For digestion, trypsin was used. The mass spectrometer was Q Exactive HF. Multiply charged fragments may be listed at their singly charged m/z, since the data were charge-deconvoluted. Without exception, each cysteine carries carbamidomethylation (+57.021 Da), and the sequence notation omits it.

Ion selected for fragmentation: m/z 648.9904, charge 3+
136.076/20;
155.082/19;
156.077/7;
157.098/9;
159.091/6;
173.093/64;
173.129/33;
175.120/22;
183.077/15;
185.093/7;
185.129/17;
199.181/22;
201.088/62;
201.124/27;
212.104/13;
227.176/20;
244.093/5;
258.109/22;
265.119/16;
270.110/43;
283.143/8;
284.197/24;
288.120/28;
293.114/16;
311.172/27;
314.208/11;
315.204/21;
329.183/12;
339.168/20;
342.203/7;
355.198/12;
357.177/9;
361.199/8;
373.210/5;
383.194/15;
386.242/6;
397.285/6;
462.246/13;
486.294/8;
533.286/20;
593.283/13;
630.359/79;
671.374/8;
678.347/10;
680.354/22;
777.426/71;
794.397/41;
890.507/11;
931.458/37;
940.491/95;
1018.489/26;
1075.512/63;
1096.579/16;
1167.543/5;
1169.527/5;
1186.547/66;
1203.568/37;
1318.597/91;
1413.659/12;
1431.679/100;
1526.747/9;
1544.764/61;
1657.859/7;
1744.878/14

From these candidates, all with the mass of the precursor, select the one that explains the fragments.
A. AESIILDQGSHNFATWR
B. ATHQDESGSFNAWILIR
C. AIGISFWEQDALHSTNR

A, that is, AESIILDQGSHNFATWR. Matched b and y fragment ions: 17 for A, 3 for B and 2 for C.

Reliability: 99%
Ions assigned:
| m/z | ion |
|---|---|
| 175.120 | y1 |
| 361.199 | y2 |
| 462.246 | y3 |
| 533.286 | y4 |
| 680.354 | y5 |
| 794.397 | y6 |
| 931.458 | y7 |
| 1018.489 | y8 |
| 1075.512 | y9 |
| 1203.568 | y10 |
| 1318.597 | y11 |
| 1431.679 | y12 |
| 1544.764 | y13 |
| 1657.859 | y14 |
| 1744.878 | y15 |
| 201.088 | b2 |
| 288.120 | b3 |
| 1186.547 | y10-NH3 |
| 593.283 | y10-H2O(2+) |
| 1413.659 | y12-H2O |
| 1526.747 | y13-H2O |
| 183.077 | b2-H2O |
| 270.110 | b3-H2O |
| 383.194 | b4-H2O |
| 173.093 | a2 |
| 173.129 | int SI-CO |
| 199.181 | int II-CO |
| 201.124 | int SI |
| 227.176 | int II |
| 244.093 | int DQ |
| 314.208 | int SII |
| 342.203 | int ILD |
| 357.177 | int LDQ |
| 159.091 | imm(W) |